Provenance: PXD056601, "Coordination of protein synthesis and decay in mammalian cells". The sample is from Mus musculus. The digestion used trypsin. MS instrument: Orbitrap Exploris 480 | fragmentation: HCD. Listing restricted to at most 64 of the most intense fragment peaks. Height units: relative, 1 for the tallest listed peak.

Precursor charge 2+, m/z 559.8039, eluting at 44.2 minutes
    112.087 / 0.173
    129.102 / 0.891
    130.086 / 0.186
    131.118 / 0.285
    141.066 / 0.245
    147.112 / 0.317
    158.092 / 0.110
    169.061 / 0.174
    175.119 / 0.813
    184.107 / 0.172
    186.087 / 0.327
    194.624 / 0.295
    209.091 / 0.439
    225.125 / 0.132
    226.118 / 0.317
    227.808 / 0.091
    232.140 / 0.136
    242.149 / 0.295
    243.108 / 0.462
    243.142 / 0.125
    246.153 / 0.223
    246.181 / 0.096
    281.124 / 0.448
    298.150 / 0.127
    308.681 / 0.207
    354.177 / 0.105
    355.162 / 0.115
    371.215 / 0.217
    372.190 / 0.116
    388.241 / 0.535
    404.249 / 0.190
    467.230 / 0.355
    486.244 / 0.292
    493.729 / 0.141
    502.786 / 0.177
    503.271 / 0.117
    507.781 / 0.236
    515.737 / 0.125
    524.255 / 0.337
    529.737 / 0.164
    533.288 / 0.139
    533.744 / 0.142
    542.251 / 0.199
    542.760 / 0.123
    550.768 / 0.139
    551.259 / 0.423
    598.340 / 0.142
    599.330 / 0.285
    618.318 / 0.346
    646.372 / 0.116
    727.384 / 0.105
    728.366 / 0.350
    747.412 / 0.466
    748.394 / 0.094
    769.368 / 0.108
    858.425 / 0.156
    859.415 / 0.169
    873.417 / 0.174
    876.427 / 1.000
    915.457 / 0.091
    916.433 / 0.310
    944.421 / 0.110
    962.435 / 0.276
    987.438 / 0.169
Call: NKETLESAVK - 99%
PTMs: none
Formula: C47H83N13O18
Error: -4.2 ppm
Matched intensity: 22%
Backbone bonds with an ion: 8 of 9
Protein match: Coiled-coil domain-containing protein 91 (Ccdc91, Q9D8L5)
Order taken from the database: S7-A8
Peak annotations: y1-H2O+ 129.102, y7+ 747.412, b2-NH3+ 226.118, y1+ 147.112, y4+ 404.249, y1-NH3+ 130.086, y9++ 502.786, b8+ 873.417, y5+ 533.288, b2+ 243.142, b3+ 372.190, y6+ 646.372, b3-NH3+ 355.162, b3-H2O+ 354.177, y2+ 246.181